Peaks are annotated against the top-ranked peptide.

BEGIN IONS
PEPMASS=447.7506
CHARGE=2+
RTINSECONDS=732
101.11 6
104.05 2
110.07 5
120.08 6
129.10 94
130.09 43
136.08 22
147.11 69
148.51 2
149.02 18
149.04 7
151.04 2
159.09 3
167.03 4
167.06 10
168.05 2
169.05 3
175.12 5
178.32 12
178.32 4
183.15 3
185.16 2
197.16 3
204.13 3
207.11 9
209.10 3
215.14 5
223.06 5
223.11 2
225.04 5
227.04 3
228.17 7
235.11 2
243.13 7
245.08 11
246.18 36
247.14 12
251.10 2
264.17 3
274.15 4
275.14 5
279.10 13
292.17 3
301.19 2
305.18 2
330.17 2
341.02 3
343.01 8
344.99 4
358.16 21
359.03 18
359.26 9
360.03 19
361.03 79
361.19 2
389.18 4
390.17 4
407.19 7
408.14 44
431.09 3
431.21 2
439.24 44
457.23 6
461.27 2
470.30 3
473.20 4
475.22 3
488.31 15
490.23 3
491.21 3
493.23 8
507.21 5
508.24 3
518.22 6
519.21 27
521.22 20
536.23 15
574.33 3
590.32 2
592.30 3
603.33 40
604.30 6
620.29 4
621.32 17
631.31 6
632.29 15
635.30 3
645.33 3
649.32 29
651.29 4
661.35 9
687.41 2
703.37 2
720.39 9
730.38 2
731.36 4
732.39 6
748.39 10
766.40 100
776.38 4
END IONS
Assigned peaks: 147.11 y1, 246.18 y2, 359.26 y3, 488.31 y4, 603.33 y5, 766.40 y6, 292.17 b2, 407.19 b3, 536.23 b4, 649.32 b5, 748.39 b6, 129.10 y1-H2O, 130.09 y1-NH3, 228.17 y2-H2O, 470.30 y4-H2O, 274.15 b2-H2O, 275.14 b2-NH3, 389.18 b3-H2O, 390.17 b3-NH3, 518.22 b4-H2O, 519.21 b4-NH3, 631.31 b5-H2O, 632.29 b5-NH3, 730.38 b6-H2O, 731.36 b6-NH3, 101.11 a1, 264.17 a2, 508.24 a4, 621.32 a5, 720.39 a6, 439.24 parent-NH3++, 215.14 internal-EI-CO, 243.13 internal-EI, 245.08 internal-DE, 251.10 internal-YD-CO, 279.10 internal-YD, 358.16 internal-DEI, 408.14 internal-YDE, 457.23 internal-DEIV, 521.22 internal-YDEI, 136.08 imm Y
Top candidate: KYDEIVK
Confidence in the match: firm, 99%
Alternatives: n/a
Mods: none
Chemical formula: C41H67N9O13
Matched intensity: 69%
Bonds covered: 6 of 6
Order not shown by the fragments: none
Further peaks fit a co-eluting peptide: YAAESNLK, 2+, precursor 448.23. Ions: 235.11 b2, 461.27 y4, 590.32 y5, 661.35 y6, 732.39 y7

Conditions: Experimental condition: organism: Homo sapiens; method: Orbitrap Fusion Lumos, trypsin digest, EThcD. Proteins were subjected to digestion with trypsin. Peptides were fragmented with HCD.